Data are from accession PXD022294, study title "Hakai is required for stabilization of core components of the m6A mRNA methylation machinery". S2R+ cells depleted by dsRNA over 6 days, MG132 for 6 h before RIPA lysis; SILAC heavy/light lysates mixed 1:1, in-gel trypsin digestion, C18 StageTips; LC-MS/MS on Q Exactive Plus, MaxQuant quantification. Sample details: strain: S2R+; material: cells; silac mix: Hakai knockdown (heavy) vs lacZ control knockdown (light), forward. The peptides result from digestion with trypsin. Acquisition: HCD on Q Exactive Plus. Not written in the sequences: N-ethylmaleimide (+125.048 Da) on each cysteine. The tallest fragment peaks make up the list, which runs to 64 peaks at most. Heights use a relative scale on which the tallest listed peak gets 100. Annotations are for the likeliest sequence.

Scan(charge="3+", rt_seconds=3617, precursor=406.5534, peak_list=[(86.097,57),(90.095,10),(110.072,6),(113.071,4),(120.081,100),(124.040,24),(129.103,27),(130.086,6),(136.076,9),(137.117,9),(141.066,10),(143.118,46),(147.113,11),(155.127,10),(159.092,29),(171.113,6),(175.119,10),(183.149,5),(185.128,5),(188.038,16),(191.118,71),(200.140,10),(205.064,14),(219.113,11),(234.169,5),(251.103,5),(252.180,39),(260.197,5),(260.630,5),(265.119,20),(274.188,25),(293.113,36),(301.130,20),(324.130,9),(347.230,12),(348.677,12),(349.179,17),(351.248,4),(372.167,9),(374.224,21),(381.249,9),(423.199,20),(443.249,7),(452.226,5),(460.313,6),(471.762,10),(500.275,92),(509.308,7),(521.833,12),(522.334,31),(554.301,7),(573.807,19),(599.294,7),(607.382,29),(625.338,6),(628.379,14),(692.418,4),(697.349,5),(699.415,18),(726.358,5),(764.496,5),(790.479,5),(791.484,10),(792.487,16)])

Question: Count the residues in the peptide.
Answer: It contains 11 residues.

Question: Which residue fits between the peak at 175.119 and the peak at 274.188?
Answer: The match is valine (V): gap 99.069, residue mass 99.068.

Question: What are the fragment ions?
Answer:
y1 +R	175.119
y2 +V	274.188
y5 +KPE	628.379
y6 +A	699.415
y7²⁺ +W	443.249
y8²⁺ +G	471.762
y10²⁺ +FG	573.807
b2 +AF	219.113
a2	191.118
internal GGW	301.130
internal GGWA	372.167
immonium F	120.081
immonium W	159.092

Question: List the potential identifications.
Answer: AFGGWAKPEVR
Reliability: 0.99